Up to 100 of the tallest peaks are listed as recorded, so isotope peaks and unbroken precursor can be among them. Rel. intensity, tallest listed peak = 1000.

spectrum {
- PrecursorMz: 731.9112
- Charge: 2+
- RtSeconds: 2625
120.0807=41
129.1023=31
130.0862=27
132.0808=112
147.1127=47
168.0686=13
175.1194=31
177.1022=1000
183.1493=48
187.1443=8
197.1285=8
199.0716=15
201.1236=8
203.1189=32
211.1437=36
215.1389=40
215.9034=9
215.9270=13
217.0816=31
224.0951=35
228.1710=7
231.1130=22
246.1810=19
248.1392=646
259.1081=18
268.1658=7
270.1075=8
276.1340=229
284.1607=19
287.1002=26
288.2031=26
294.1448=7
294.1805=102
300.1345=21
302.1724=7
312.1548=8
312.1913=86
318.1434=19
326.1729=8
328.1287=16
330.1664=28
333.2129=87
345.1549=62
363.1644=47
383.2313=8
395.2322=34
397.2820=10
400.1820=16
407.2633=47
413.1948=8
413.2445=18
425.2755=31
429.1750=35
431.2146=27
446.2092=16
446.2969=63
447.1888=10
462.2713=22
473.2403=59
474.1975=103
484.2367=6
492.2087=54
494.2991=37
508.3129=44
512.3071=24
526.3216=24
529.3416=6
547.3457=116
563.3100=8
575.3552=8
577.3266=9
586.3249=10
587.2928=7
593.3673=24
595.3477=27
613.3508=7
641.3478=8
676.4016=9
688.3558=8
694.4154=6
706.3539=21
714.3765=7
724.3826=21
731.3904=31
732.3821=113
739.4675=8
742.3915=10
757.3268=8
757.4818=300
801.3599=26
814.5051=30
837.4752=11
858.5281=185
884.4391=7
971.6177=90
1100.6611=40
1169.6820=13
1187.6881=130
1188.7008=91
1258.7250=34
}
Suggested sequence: [Carbamidomethyl]-FASEITPITISVK 85%
Formula: C67H111N15O21
Error: -0.0 ppm
Intensity explained: 76%
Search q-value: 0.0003
From protein: Acetyl-CoA acetyltransferase, mitochondrial (Acat1, Q8QZT1)
Protein positions: 228-240
Precursor neutral mass: 1461.808 Da
Order taken from the database: P7-I8
Assigned peaks: 120.0807 is immonium F; 129.1023 is y1-H2O+; 130.0862 is y1-NH3+; 147.1127 is y1+; 177.1022 is a1+; 183.1493 is internal PI-CO; 187.1443 is internal IT-CO; 197.1285 is internal IT-H2O; 199.0716 is internal SE-H2O; 201.1236 is internal IS; 211.1437 is internal PI; 215.1389 is internal IT; 217.0816 is internal SE; 228.1710 is y2-H2O+; 246.1810 is y2+; 248.1392 is a2+; 276.1340 is b2+; 284.1607 is internal TIS-H2O; 294.1805 is internal ITP-H2O; 302.1724 is internal TIS; 312.1548 is internal SEI-H2O; 312.1913 is internal ITP; 330.1664 is internal SEI; 333.2129 is y3+; 345.1549 is b3-H2O+; 363.1644 is b3+; 425.2755 is internal ITPI; 431.2146 is internal SEIT; 446.2969 is y4+; 474.1975 is b4-H2O+; 492.2087 is b4+; 512.3071 is internal PITIS; 547.3457 is y5+; 739.4675 is y7-H2O+; 757.4818 is y7+; 858.5281 is y8+; 971.6177 is y9+; 1100.6611 is y10+; 1169.6820 is y11-H2O+; 1187.6881 is y11+; 1188.7008 is y11+ 13C; 1258.7250 is y12+

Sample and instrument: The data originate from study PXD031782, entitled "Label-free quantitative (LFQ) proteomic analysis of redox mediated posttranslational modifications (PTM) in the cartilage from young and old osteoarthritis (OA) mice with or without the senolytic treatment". Source species: Mus musculus. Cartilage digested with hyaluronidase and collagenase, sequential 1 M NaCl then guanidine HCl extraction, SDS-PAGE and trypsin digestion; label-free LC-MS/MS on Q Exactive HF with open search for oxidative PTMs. Experimental condition: strain: C57BL/6; material: knee joint cartilage; health: osteoarthritis (anterior cruciate ligament transection). Enzyme: trypsin. MS/MS acquired on Q Exactive HF.